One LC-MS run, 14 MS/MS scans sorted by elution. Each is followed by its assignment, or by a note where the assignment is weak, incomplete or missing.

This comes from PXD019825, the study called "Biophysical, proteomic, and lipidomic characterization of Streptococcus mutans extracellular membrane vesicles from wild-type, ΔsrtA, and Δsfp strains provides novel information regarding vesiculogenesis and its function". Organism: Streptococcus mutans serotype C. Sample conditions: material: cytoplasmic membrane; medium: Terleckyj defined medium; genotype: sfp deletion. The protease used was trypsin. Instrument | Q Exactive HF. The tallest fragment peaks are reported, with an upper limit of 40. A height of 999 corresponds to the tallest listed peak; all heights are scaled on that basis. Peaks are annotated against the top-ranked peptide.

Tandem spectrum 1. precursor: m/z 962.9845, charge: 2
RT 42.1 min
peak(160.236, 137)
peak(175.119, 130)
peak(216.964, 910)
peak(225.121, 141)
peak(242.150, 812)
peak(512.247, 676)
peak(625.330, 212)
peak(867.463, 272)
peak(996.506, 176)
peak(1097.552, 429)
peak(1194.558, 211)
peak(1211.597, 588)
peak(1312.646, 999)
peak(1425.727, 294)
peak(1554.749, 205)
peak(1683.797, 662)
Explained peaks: 175.12: y1; 225.12: b2-NH3; 242.15: b2; 512.25: y4; 625.33: y5; 867.46: y7; 996.51: y8; 1097.55: y9; 1194.56: y10-NH3; 1211.60: y10; 1312.65: y11; 1425.73: y12; 1554.75: y13; 1683.80: y14
Candidates, best first:
  LQEELTNTENKISYSR - firm, 99%
Modifications: none
Measured neutral mass: 1923.954 Da

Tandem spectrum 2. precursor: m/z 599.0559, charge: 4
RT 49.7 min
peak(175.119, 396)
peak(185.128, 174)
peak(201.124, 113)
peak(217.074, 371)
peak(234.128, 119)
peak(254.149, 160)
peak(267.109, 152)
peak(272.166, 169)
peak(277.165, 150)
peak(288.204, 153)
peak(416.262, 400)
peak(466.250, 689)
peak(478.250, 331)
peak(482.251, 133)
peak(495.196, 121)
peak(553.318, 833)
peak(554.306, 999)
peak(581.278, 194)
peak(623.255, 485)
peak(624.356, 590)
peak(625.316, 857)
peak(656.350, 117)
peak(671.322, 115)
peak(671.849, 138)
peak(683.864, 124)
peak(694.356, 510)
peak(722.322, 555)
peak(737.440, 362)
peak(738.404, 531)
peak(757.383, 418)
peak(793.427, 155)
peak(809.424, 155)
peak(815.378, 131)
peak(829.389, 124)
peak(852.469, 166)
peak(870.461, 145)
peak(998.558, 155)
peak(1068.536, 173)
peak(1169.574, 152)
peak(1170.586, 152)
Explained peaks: 175.12: y1; 185.13: internal-LA; 267.11: b2; 277.17: y4 2+; 288.20: y2; 416.26: y3; 482.25: b8 2+; 495.20: b4; 553.32: y4; 623.26: b5; 624.36: y5; 722.32: b6; 737.44: y6; 852.47: y7; 1068.54: y9; 1169.57: y10; 1170.59: y10 M+1
Candidates, best first:
  HENNQVKLNFTSEDLAHQIR - firm, 99%
Modifications: none
Measured neutral mass: 2392.194 Da

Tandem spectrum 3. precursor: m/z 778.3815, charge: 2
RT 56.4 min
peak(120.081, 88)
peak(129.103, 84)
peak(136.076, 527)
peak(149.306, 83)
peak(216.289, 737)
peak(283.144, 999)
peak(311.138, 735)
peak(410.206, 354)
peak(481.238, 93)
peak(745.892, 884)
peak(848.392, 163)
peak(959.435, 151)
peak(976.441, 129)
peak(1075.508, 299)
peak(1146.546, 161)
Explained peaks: 120.08: immonium F; 136.08: immonium Y; 283.14: a2; 311.14: b2; 410.21: b3; 481.24: b4; 848.39: y8; 959.44: y9-NH3; 976.44: y9; 1075.51: y10; 1146.55: y11
Candidates, best first:
  YFVAVQNC[Carbamidomethyl]GAALDK - good, 90%
Modifications: carbamidomethylation on C8
Measured neutral mass: 1554.748 Da

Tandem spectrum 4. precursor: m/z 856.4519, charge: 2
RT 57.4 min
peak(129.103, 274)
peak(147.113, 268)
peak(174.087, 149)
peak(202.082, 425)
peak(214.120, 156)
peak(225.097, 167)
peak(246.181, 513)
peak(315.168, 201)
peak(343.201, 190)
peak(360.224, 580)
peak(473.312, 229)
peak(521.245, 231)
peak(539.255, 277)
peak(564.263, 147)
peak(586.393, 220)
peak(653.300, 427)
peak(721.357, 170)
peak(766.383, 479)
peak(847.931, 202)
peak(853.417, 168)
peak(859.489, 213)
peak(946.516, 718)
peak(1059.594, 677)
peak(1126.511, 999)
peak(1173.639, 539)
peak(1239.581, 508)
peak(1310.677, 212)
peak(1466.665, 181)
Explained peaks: 129.10: y1-H2O; 147.11: y1; 174.09: a2; 202.08: b2; 214.12: internal-NV; 225.10: internal-SH; 246.18: y2; 315.17: b3; 343.20: y3-NH3; 360.22: y3; 473.31: y4; 521.25: b5-H2O; 539.26: b5; 586.39: y5; 653.30: b6; 766.38: b7; 847.93: parent-NH3 2+; 853.42: b8; 859.49: y8; 946.52: y9; 1059.59: y10; 1126.51: b11; 1173.64: y11
Candidates, best first:
  NSLSHNLSTGDLLNVK - firm, 98%
Modifications: none
Measured neutral mass: 1710.889 Da

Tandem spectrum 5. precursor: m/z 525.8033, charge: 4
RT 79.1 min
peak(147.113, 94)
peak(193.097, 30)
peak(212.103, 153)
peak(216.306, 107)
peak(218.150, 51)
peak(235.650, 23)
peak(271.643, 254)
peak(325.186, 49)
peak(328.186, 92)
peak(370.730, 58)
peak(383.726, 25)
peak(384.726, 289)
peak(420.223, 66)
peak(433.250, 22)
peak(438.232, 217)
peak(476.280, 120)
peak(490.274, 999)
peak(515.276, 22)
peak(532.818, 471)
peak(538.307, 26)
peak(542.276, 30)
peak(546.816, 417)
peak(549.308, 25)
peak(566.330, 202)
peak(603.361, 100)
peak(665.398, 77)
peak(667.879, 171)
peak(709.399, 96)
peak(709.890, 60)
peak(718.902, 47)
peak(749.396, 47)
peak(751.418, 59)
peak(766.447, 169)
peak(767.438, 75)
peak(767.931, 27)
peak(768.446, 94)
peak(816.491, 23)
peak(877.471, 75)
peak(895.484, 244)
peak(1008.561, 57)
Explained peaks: 328.19: y7-NH3 2+; 542.28: b5; 768.45: b7
Candidates, best first:
  VEELALLAPLHNKANAAGIR - tentative, 60%
  another sequence or form - tentative, 40%
Measured neutral mass: 2099.184 Da

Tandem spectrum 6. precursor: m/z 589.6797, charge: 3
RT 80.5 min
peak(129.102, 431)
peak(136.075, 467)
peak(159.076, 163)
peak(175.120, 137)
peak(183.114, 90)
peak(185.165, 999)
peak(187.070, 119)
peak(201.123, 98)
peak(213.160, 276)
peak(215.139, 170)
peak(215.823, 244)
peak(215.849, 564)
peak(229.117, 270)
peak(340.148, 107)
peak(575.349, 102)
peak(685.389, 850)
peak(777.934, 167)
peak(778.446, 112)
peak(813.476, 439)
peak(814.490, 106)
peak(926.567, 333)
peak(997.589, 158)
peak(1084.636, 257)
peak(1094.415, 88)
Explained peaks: 129.10: y1-H2O; 159.08: internal-SA; 183.11: internal-LS-H2O; 185.17: a2; 201.12: internal-LS; 213.16: b2; 229.12: internal-VE; 685.39: y7; 777.93: y15 2+; 813.48: y8; 926.57: y9; 1084.64: y11
Candidates, best first:
  IVEIDLSAIKPSISGPK - good, 90%
Modifications: none
Measured neutral mass: 1766.017 Da

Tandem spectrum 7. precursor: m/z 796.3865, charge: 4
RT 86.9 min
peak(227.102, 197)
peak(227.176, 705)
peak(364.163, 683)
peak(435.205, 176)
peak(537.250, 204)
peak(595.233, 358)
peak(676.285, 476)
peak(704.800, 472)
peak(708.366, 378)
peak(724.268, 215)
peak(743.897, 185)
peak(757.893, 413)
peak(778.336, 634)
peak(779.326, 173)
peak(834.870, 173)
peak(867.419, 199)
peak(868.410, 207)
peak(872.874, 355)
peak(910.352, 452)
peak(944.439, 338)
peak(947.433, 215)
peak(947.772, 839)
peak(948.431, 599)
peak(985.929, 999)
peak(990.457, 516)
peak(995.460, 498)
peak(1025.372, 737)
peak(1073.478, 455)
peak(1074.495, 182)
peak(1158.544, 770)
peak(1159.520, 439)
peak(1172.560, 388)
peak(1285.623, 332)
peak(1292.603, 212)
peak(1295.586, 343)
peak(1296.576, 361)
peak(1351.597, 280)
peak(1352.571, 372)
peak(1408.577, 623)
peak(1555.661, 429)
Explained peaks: 227.10: internal-PE; 364.16: y3; 435.21: y4; 595.23: y5; 676.29: y11 2+; 704.80: y12 2+; 708.37: b12 2+; 724.27: y6; 757.89: b13 2+; 778.34: y13 2+; 834.87: y14 2+; 910.35: y7; 947.43: y24 3+; 1025.37: y8; 1351.60: y11; 1408.58: y12; 1555.66: y13
Candidates, best first:
  TLKPEREGLFDEVIFGPTKDWEC[Carbamidomethyl]AC[Carbamidomethyl]GK - good, 90%
Modifications: carbamidomethylation on C23 and carbamidomethylation on C25
Measured neutral mass: 3181.517 Da

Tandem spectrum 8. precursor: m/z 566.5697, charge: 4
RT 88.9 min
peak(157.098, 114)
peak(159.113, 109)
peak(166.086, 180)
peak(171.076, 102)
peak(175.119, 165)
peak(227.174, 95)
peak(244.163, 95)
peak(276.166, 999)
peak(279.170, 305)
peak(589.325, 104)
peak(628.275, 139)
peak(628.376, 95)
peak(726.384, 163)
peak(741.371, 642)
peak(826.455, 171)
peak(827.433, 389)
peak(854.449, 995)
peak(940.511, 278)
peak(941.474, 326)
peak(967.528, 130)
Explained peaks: 157.10: b2; 175.12: y1; 276.17: y2; 589.33: y5; 726.38: y6; 827.43: y7; 940.51: y8
Candidates, best first:
  GVSVALRNDANLLLTHVVDTR - good, 90%
Modifications: none
Measured neutral mass: 2262.250 Da

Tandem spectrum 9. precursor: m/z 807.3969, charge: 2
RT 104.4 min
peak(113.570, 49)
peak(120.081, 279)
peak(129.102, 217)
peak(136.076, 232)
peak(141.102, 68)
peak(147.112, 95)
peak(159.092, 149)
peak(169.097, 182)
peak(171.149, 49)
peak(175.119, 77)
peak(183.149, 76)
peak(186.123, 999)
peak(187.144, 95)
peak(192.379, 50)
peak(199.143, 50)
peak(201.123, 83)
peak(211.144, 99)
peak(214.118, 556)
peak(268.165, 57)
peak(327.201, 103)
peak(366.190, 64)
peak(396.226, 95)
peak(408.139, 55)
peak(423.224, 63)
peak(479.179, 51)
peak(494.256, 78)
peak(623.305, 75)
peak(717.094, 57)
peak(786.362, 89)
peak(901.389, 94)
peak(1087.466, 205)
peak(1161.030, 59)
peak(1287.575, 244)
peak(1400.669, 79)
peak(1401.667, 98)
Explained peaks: 120.08: immonium F; 129.10: y1-H2O; 136.08: immonium Y; 147.11: y1; 159.09: immonium W; 186.12: a2; 201.12: internal-IS; 214.12: b2; 327.20: b3; 396.23: b4-H2O; 408.14: internal-DYE; 423.22: y3; 494.26: y4; 623.31: y5; 786.36: y6; 901.39: y7; 1087.47: y8; 1287.58: y10; 1400.67: y11; 1401.67: y11 M+1
Candidates, best first:
  NVISLWDYEAFEK - firm, 99%
Modifications: none
Measured neutral mass: 1612.779 Da

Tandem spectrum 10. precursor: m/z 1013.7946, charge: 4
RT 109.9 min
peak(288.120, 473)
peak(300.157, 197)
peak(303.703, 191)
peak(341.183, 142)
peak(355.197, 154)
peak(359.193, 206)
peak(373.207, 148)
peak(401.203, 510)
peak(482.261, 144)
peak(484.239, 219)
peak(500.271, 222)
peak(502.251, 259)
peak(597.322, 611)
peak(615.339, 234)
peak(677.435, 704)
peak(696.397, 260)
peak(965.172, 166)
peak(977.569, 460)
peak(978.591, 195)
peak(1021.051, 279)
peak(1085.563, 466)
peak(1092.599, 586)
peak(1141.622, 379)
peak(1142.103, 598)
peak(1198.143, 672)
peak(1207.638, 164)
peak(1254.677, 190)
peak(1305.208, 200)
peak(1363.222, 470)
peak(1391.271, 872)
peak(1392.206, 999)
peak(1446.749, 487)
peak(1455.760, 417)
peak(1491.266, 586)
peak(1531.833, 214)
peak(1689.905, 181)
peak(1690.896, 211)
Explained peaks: 288.12: internal-TGE; 355.20: b4-H2O; 359.19: internal-ASSL; 373.21: b4; 401.20: internal-LTGE; 484.24: b5-H2O; 502.25: b5; 597.32: b6-H2O; 615.34: b6; 677.44: y5; 696.40: b7-H2O; 977.57: y8; 1092.60: y9; 1141.62: y20 2+; 1198.14: y21 2+; 1207.64: y10; 1254.68: y22 2+; 1305.21: y23 2+; 1446.75: y26-NH3 2+; 1531.83: y13; 1689.91: y15; 1690.90: y15 M+1
Candidates, best first:
  TLTGELVASSLAQGDTILIENHVGTPVKDDGKDYLIIR - good, 90%
Modifications: none
Measured neutral mass: 4051.149 Da

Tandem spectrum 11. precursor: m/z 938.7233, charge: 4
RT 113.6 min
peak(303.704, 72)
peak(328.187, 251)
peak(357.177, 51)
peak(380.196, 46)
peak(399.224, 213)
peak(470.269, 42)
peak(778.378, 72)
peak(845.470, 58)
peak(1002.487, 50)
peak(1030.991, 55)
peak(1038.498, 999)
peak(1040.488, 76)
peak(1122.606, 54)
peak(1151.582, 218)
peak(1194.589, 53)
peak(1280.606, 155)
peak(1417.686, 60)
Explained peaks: 328.19: b3; 399.22: b4; 778.38: y7; 1038.50: y9; 1151.58: y10; 1417.69: y12
Candidates, best first:
  DVIAAAGYGQAFTHGIGHGIGLDIHEIPYFGNVEGR - tentative, 60%
  another sequence or form - tentative, 40%
Measured neutral mass: 3750.864 Da

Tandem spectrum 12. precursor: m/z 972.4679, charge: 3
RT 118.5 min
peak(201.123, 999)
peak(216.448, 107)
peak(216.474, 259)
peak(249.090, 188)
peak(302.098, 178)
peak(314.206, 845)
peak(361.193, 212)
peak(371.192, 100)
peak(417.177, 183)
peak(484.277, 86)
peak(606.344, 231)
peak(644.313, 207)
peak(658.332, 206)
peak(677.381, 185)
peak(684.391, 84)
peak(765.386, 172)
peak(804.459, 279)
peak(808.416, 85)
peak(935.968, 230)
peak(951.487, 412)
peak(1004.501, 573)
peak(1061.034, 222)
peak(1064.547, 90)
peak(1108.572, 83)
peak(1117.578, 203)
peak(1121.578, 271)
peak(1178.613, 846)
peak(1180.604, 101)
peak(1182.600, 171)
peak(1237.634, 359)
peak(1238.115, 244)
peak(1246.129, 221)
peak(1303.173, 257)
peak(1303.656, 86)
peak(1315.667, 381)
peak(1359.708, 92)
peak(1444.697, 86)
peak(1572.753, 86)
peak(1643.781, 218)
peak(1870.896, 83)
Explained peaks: 249.09: b2; 606.34: y6; 677.38: y7; 808.42: y8; 1178.61: y12
Candidates, best first:
  M[Oxidation]TFPGFDAAVNAVQSGQADALMAGTTVTK - tentative, 60%
  another sequence or form - tentative, 40%
Measured neutral mass: 2914.382 Da

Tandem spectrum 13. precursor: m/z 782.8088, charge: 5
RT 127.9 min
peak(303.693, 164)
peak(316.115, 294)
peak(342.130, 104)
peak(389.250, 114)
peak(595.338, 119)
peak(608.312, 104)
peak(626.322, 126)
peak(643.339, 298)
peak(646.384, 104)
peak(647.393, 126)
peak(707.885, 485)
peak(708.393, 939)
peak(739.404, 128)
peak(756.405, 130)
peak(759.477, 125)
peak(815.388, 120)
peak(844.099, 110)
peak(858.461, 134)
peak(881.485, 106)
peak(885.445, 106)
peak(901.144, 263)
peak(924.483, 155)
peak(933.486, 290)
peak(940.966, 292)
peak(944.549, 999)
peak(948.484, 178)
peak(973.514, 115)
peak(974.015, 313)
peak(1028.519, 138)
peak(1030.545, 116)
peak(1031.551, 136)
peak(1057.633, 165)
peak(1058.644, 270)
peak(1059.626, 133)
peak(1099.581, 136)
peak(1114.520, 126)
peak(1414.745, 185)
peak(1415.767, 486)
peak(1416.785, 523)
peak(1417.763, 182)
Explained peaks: 316.12: internal-GEE; 342.13: internal-DPE; 389.25: y3; 643.34: b6; 646.38: y5; 707.89: y12 2+; 739.40: b7-NH3; 756.41: y13-H2O 2+; 759.48: y6; 924.48: b9-H2O; 944.55: y8; 1057.63: y9
Candidates, best first:
  QKAVDTLGEEAAAVFDAHLMVLADPEMIGQIKETIR - tentative, 60%
  another sequence or form - tentative, 40%
Measured neutral mass: 3909.008 Da

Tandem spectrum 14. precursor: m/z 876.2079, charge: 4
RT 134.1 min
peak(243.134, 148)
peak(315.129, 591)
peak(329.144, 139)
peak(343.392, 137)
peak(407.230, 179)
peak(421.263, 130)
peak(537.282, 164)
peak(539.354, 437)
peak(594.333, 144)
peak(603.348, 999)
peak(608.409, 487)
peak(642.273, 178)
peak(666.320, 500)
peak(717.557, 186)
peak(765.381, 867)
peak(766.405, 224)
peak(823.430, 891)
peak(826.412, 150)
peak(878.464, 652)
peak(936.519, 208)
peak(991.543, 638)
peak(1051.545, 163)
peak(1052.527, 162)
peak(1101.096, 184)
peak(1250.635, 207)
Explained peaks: 315.13: internal-AQD; 329.14: internal-AQE; 407.23: y3; 539.35: y5-CH4SO; 603.35: y5; 608.41: b6; 766.41: y6; 823.43: y7; 936.52: y8; 1051.55: y9; 1250.64: y11
Candidates, best first:
  AKVPVIPGSDGEVFTAQEALEIAQDIGYPVM[Oxidation]LK - good, 90%
Modifications: oxidation on M31
Measured neutral mass: 3500.802 Da